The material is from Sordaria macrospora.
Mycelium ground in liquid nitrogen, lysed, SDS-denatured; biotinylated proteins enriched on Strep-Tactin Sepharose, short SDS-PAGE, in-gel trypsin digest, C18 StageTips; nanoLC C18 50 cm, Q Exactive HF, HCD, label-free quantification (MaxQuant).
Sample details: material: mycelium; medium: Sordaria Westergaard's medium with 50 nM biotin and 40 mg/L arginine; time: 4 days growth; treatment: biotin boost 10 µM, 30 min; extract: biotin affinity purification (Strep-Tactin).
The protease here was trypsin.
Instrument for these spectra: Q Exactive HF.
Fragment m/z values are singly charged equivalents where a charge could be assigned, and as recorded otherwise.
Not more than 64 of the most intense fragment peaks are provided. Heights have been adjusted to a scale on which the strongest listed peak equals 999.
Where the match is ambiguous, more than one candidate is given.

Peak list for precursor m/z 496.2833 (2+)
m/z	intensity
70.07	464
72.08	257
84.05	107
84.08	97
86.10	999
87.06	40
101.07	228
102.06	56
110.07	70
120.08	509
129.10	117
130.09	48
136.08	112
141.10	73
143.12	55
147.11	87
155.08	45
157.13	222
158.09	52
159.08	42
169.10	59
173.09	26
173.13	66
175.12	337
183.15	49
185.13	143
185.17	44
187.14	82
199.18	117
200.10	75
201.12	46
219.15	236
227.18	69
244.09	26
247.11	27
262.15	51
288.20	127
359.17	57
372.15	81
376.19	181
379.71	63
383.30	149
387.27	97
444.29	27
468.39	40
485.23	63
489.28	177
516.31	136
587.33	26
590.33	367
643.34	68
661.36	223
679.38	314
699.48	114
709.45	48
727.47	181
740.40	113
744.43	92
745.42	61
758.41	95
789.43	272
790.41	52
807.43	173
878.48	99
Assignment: LAQYEVLR (firm)
Molecular formula: C45H74N12O13
Calculated monoisotopic mass: 990.5498 Da
Precursor error: +2.2 ppm
Matched intensity: 47%
Cleavages seen: 7 of 7
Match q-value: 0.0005
Residues whose order the peaks leave open: none
Matched peaks:
immonium L/I 86.10
y(1) 175.12
y(5) 679.38
y(6)-H2O 789.43
immonium V 72.08
immonium Q 101.07
y(5)-H2O 661.36
a(2) 157.13
y(6) 807.43
b(2) 185.13
y(4) 516.31
y(2) 288.20
immonium Y 136.08
immonium E-H2O 84.05
y(7) 878.48
y(3) 387.27
internal AQ 200.10
immonium E 102.06
y(6)-NH3 790.41
y(1)-NH3 158.09